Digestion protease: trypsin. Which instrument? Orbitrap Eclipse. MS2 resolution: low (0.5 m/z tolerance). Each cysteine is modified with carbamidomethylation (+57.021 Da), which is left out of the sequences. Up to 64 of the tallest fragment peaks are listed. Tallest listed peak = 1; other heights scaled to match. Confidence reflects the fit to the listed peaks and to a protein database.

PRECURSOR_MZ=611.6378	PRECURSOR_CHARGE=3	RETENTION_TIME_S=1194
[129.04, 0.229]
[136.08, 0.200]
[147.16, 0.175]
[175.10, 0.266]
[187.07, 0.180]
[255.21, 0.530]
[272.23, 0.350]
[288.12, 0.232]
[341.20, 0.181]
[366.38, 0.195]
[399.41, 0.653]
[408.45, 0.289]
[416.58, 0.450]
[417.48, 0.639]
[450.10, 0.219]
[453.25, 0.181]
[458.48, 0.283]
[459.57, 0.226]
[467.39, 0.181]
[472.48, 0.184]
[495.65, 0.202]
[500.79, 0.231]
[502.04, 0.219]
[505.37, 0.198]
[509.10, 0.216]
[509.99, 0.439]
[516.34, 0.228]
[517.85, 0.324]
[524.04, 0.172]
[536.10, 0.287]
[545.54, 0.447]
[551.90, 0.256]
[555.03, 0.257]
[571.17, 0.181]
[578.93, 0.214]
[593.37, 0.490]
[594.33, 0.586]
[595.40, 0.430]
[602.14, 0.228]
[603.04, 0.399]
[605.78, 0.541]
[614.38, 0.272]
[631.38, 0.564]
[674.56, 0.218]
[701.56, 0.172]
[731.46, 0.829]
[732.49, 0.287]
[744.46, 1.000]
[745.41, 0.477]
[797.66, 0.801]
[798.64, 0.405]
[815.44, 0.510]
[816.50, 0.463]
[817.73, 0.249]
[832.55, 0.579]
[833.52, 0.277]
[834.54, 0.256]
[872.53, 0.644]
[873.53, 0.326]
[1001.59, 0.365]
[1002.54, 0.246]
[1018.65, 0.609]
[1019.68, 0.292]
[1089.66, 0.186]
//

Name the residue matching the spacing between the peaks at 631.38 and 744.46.
Observed difference: 113.08. Matching residue: leucine or isoleucine (L/I). Residue mass: 113.08.

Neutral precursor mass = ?
A neutral mass of 1831.892 Da follows from (m/z − 1.00728) × 3.

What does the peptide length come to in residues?
16 residues in total.

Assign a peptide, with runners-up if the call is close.
REEESLAGETGEEIRK
Certainty: 0.99

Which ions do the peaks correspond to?
744.46 [b6], 731.46 [y6], 872.53 [b8], 1018.65 [y9], 832.55 [y7], 631.38 [b5], 605.78 [precursor-H2O+++], 815.44 [b7], 745.41 [b6 iso1], 545.54 [y4 or y10++], 509.99 [y9++], 1001.59 [b9], 873.53 [b8 iso1], 1019.68 [y9 iso1], 408.45 [b7++], 732.49 [y6 iso1], 833.52 [y7 iso1], 614.38 [b5-NH3], 551.90 [b10++], 1002.54 [b9 iso1], 516.34 [a4], 602.14 [y11++], 674.56 [y5], 366.38 [y6++], 1089.66 [y10], 472.48 [y8-H2O++], 147.16 [y1]

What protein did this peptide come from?
Transmembrane protein (TGME49_262980, A0A125YGR6), residues 19 to 34.

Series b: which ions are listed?
b5, b6, b7, b8, b9 and b10.

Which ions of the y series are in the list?
y1, y5, y6, y7, y9, y10 and y11.

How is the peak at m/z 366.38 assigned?
The identity of the m/z 366.38 peak is y6++: the last 6 residues (GEEIRK), charge 2+.